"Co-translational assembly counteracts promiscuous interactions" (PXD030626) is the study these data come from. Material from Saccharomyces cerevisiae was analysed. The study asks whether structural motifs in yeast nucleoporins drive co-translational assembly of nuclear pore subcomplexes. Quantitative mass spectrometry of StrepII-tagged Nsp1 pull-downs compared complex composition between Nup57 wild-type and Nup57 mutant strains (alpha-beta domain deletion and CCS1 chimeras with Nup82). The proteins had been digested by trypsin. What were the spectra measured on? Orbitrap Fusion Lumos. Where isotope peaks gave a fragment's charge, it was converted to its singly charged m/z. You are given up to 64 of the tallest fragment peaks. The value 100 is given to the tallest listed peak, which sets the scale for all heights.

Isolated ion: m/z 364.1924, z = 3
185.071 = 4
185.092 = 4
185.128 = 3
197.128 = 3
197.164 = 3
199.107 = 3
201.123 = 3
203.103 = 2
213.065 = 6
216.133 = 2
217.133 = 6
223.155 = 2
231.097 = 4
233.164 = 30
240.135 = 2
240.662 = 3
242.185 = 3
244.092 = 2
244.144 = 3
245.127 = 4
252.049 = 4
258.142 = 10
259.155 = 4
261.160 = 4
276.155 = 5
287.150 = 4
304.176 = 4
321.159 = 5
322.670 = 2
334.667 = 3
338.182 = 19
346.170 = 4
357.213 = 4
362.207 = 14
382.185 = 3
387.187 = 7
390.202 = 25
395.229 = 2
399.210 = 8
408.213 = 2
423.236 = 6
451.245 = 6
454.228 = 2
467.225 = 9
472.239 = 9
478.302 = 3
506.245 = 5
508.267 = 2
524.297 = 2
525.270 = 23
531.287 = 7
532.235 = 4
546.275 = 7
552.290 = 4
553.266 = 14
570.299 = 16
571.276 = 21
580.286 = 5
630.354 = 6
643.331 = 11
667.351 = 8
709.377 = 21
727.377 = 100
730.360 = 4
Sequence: KLDDLTEEK - fairly confident, 90%
PTMs: none
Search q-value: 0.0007
Identified fragments:
* 203.103 = y(3)^2
* 242.185 = b(2)
* 258.142 = y(2)-18
* 276.155 = y(2)
* 357.213 = b(3)
* 387.187 = y(3)-18
* 399.210 = b(7)-18^2
* 408.213 = b(7)^2
* 454.228 = b(4)-18
* 472.239 = b(4)
* 506.245 = y(4)